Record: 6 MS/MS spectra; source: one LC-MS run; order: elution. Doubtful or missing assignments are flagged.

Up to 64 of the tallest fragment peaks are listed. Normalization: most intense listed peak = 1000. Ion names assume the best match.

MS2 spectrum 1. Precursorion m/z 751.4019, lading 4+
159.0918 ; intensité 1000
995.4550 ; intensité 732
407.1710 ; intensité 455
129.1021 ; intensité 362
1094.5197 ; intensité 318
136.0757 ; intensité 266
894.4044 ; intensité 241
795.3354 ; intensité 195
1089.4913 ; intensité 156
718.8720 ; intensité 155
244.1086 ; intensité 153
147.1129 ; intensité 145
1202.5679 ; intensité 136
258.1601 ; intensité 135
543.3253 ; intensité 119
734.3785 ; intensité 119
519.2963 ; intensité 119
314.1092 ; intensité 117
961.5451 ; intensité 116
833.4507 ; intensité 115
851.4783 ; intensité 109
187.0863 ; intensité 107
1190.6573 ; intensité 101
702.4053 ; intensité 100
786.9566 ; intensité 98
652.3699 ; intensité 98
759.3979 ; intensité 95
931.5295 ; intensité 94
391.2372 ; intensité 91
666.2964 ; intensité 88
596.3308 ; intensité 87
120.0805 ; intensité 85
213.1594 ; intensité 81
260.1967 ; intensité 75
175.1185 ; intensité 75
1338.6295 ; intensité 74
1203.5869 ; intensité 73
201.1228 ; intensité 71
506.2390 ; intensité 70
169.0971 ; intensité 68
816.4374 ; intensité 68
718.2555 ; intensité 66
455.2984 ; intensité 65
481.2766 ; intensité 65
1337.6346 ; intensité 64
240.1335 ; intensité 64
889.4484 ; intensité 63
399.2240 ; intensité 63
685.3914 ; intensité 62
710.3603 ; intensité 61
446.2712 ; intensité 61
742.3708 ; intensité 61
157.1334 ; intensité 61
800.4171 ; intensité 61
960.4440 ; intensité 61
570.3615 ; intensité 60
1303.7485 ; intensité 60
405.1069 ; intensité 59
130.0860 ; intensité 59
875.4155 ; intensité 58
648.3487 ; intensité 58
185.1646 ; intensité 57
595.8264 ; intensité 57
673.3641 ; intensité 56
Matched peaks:
- y1 +R, 175.1185
- y4 +GIT, 446.2712
- y7 +SNS, 734.3785
- y8 +V, 833.4507
- y9 +K, 961.5451
- y9(2+), 481.2766
- y11 +TQ, 1190.6573
- y11(2+), 595.8264
- y12 +L, 1303.7485
- y12(2+), 652.3699
- y15(2+) +GLV, 786.9566
- y16(2+) +E, 851.4783
- b6, 570.3615
- b7 +D, 685.3914
- b8 +D, 800.4171
- b9 +C(+57.02), 960.4440
- b10 +E, 1089.4913
- b11 +L, 1202.5679
- y2-H2O, 258.1601
- int. LVEG, 399.2240
- int. DC(+57.02)E, 405.1069
Peptide: KLGGTIDDC(+57.02)ELVEGLVLTQKVSNSGITR
Confidence in the match: 0.99
Competing matches: -
Formula: C127H220N36O45S
From protein: T-complex protein 1 subunit delta (CCT4, P50991)

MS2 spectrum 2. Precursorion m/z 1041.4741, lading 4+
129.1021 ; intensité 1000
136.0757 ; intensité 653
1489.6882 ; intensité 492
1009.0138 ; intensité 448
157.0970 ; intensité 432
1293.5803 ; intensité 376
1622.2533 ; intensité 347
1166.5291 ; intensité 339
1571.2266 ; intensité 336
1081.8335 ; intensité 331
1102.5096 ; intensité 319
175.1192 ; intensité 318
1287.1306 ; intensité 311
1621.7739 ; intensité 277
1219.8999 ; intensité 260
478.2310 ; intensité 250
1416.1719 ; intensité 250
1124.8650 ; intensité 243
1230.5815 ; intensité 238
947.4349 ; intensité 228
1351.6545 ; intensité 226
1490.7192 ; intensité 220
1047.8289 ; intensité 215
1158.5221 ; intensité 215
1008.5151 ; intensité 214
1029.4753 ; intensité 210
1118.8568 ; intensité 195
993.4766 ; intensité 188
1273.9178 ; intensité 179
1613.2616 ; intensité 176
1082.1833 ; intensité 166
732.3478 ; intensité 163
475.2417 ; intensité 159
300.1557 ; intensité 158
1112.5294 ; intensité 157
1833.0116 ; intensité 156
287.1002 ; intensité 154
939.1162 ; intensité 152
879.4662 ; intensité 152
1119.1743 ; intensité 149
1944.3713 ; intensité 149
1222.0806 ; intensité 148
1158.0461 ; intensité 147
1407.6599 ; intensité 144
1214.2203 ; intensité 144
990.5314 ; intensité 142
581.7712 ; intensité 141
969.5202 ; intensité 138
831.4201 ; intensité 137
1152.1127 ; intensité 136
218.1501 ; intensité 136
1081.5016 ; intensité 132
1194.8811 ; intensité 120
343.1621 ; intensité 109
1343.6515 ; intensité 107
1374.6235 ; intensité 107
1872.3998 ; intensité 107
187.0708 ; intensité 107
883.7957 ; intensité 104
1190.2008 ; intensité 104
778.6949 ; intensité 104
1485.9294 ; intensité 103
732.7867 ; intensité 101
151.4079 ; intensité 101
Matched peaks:
- y1 +R, 175.1192
- y3 +WN, 475.2417
- y5 +QE, 732.3478
- y6 +V, 831.4201
- y14(2+), 947.4349
- y16(2+) +FY, 1102.5096
- y17(2+) +Q, 1166.5291
- y18(2+) +K, 1230.5815
- y19(2+) +I, 1287.1306
- y20(2+) +E, 1351.6545
- y21(2+) +E, 1416.1719
- y22(2+) +F, 1489.6882
- y22(3+), 993.4766
- y23(2+) +Y, 1571.2266
- y23(3+), 1047.8289
- y24(2+) +T, 1621.7739
- y24(3+), 1081.5016
- y29(3+), 1273.9178
- b2 +GV, 157.0970
- b4 +EG, 343.1621
- y18-NH3(2+), 1222.0806
- y21-NH3(2+), 1407.6599
- y24-NH3(2+), 1613.2616
- a2, 129.1021
- int. EG, 187.0708
- int. GND, 287.1002
- Imm-Y, 136.0757
- y24(3+) iso1, 1081.8335
Peptide: GVEGYGNDQTYFEEIKQFYYRDEFSHQVQEWNR selected as M+1
Confidence in the match: 0.90
Competing matches: -
Formula: C188H257N49O60
From protein: Transcription elongation factor SPT6 (SUPT6H, Q7KZ85)

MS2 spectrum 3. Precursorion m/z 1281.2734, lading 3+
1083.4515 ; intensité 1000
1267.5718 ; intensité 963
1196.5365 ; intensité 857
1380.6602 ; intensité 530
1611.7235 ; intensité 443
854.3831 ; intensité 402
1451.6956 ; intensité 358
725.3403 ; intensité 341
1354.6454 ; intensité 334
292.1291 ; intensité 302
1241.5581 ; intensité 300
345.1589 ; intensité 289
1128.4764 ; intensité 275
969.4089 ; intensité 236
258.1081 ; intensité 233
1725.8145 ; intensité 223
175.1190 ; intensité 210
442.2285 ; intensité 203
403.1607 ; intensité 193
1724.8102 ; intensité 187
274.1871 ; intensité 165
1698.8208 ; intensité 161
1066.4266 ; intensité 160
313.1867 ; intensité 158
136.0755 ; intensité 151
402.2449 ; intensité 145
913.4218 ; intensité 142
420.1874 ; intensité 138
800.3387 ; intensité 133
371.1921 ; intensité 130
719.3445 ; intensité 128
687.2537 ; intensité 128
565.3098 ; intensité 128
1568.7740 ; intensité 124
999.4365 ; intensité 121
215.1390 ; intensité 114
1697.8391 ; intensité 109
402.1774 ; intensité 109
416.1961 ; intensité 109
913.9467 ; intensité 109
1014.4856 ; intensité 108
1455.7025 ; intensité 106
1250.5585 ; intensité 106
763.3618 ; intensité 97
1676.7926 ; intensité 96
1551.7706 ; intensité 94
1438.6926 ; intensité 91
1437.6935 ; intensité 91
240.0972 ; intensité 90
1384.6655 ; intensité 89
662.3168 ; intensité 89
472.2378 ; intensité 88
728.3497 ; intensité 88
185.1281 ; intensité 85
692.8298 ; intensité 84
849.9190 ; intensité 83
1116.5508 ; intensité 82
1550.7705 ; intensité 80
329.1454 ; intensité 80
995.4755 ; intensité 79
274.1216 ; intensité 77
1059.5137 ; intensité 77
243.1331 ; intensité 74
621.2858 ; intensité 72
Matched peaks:
- y1 +R, 175.1190
- y2 +V, 274.1871
- y3 +Q, 402.2449
- y4 +Y, 565.3098
- y5 +C(+57.02), 725.3403
- y6 +E, 854.3831
- y7 +D, 969.4089
- y8 +N, 1083.4515
- y9 +I, 1196.5365
- y10 +A, 1267.5718
- y11 +L, 1380.6602
- y12 +A, 1451.6956
- y13 +C(+57.02), 1611.7235
- y14 +L, 1724.8102
- b2 +LA, 185.1281
- b3 +Q, 313.1867
- b4 +E, 442.2285
- b8, 999.4365
- b9 +E, 1128.4764
- b10 +I, 1241.5581
- b10(2+), 621.2858
- b11 +I, 1354.6454
- b12 +T, 1455.7025
- b12(2+), 728.3497
- b13 +L, 1568.7740
- y8-NH3, 1066.4266
- b12-H2O, 1437.6935
- b12-H2O(2+), 719.3445
- b13-H2O, 1550.7705
- int. IT, 215.1390
- int. QE-H2O, 240.0972
- int. EI, 243.1331
- int. QE, 258.1081
- int. LC(+57.02), 274.1216
- int. QY, 292.1291
- int. AQE, 329.1454
- int. LC(+57.02)A, 345.1589
- int. LEQ, 371.1921
- int. QLC(+57.02), 402.1774
- int. C(+57.02)ALA, 416.1961
- int. QYQ, 420.1874
- int. TLEQ, 472.2378
- int. PC(+57.02)YHE, 687.2537
- int. PC(+57.02)YHEI, 800.3387
- Imm-Y, 136.0755
- b12-H2O iso1, 1438.6926
- b13-H2O iso1, 1551.7706
- y14 iso1, 1725.8145
Peptide: LAQEPC(+57.02)YHEIITLEQYQLC(+57.02)ALAINDEC(+57.02)YQVR selected as M+1
Confidence in the match: 0.85
Competing matches: -
Formula: C167H258N44O54S3
From protein: Sister chromatid cohesion protein PDS5 homolog B (PDS5B, Q9NTI5)

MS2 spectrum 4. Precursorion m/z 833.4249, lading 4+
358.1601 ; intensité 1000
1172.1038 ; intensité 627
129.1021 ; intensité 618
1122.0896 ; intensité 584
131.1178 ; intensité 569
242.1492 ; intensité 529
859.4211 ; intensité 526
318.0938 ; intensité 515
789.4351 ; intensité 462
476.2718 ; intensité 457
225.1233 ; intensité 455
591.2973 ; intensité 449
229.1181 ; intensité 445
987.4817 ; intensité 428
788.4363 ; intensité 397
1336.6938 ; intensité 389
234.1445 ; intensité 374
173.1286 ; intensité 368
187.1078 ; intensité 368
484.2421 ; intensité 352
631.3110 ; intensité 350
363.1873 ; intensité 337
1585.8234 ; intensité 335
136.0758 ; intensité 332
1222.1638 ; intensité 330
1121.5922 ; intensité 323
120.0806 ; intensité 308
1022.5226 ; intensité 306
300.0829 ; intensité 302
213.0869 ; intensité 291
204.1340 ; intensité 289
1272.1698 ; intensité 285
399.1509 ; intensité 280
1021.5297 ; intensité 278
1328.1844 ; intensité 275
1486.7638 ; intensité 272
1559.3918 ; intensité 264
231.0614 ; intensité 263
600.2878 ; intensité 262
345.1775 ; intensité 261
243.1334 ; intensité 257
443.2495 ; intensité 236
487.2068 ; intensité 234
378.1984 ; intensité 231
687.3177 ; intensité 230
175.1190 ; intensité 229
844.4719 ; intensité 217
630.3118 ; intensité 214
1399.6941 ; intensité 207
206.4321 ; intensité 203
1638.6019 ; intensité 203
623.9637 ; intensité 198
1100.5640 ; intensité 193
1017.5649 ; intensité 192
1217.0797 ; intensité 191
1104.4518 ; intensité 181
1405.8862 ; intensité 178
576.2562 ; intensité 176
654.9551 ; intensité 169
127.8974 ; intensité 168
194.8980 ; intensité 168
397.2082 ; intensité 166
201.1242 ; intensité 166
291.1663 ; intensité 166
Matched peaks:
- y3 +SYK, 397.2082
- y4 +S, 484.2421
- y5 +F, 631.3110
- y7 +EV, 859.4211
- y9 +IQ, 1100.5640
- y12 +EEK, 1486.7638
- y13 +V, 1585.8234
- y17(2+), 1021.5297
- y19(2+) +SI, 1121.5922
- y22(2+) +TVT, 1272.1698
- y23(2+) +E, 1336.6938
- b2 +LQ, 242.1492
- b21(2+), 1172.1038
- y1-H2O, 129.1021
- y23-NH3(2+), 1328.1844
- b2-NH3, 225.1233
- int. DDS-H2O, 300.0829
- int. DDS, 318.0938
- int. VEE, 358.1601
- Imm-F, 120.0806
- Imm-Y, 136.0758
- y19(2+) iso1, 1122.0896
Peptide: LQDDSVETVTSIEQAKVEEKIQEVFSSYK selected as M+1
Confidence in the match: 0.90
Competing matches: -
Formula: C145H233N35O54
From protein: Protein farnesyltransferase subunit beta (FNTB, P49356)

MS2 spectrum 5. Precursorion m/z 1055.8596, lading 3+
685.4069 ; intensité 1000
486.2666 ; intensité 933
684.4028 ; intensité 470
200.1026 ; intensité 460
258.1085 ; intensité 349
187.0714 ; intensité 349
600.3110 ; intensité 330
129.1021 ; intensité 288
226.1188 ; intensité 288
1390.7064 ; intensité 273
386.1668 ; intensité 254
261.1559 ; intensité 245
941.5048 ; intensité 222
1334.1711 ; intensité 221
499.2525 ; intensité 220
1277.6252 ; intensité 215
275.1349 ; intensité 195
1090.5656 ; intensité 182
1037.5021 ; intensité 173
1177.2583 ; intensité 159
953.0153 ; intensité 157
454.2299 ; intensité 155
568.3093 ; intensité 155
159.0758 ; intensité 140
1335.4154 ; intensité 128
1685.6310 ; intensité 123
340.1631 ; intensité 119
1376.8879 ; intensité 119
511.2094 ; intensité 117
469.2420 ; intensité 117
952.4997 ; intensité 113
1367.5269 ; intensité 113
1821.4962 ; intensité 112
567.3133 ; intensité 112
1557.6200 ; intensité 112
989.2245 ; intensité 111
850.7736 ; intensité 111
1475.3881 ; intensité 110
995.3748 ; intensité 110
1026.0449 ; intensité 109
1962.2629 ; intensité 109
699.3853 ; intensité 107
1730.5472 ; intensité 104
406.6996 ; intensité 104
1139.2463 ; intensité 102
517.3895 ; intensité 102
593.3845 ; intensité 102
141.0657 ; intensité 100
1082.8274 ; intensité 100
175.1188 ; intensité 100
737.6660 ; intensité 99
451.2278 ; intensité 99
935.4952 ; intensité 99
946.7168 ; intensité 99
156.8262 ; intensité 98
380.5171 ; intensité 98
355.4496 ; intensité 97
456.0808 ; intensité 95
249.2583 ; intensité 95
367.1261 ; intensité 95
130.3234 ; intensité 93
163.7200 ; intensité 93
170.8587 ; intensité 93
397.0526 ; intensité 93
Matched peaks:
- y2 +NK, 261.1559
- y4 +PQ, 486.2666
- y5 +N, 600.3110
- y6 +V, 699.3853
- y8 +LE, 941.5048
- b2 +GE, 187.0714
- b3 +A, 258.1085
- b4 +Q, 386.1668
- b5 +L, 499.2525
- y1-H2O, 129.1021
- y4-NH3, 469.2420
- a2, 159.0758
- int. NPQ, 340.1631
Peptide: GEAQLLMNEFESAKGDFEKVLEVNPQNK selected as M+1
Confidence in the match: 0.50
Competing matches: GEAQLLMN(+0.98)EFESAKGDFEKVLEVNPQNK, probability 0.40
Deamidation and a 13C precursor both add about 1 Da.
From protein: Peptidyl-prolyl cis-trans isomerase FKBP5 (FKBP5, Q13451)

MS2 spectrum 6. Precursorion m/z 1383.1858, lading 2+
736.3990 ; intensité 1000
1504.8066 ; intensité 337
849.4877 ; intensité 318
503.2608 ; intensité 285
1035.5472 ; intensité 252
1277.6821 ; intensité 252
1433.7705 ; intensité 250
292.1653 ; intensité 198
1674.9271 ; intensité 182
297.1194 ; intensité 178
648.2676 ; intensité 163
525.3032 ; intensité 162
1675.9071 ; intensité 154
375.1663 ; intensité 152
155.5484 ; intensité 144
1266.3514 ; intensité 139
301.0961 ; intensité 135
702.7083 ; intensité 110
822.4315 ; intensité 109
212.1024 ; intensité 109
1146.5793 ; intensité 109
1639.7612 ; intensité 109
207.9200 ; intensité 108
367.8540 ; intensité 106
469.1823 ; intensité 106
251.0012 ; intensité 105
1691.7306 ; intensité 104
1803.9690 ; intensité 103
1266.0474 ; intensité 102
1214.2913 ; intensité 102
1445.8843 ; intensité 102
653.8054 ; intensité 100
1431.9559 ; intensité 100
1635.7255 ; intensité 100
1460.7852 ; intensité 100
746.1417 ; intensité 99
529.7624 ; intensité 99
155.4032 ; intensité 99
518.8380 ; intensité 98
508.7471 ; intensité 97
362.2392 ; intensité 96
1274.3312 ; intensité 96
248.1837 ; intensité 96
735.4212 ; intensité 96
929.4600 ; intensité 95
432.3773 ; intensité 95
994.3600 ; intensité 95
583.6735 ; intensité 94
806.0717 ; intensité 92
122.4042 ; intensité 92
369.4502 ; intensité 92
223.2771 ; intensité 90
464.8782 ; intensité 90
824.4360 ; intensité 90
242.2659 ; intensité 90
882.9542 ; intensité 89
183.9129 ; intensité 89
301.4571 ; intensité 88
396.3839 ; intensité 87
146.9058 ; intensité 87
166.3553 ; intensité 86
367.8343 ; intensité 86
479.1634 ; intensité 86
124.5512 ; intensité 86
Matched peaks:
- y3 +KSK, 362.2392
- y4 +Y, 525.3032
- y6 +PN, 736.3990
- y7 +L, 849.4877
- y9 +AD, 1035.5472
- y11 +LE, 1277.6821
- y13 +GV, 1433.7705
- y14 +A, 1504.8066
- y16 +GL, 1674.9271
- y17 +E, 1803.9690
- b6, 648.2676
- y10-H2O, 1146.5793
- b3-H2O, 301.0961
- int. PNY, 375.1663
- int. PNYK, 503.2608
Peptide: SAC(+57.02)SLESNLEGLAGVLEADLPNYKSK
Confidence in the match: 0.90
Competing matches: -
Formula: C118H193N31O43S
From protein: Nuclear cap-binding protein subunit 1 (NCBP1, Q09161)

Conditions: Sample organism: Homo sapiens. The sample: clinical group: histologically normal; time: fetal; material: ovary; extract: basic reversed-phase peptide fractionation; method: basic reversed-phase fractionation, LTQ Orbitrap Elite; fraction: 19. Protease used: trypsin. Fragmentation by HCD.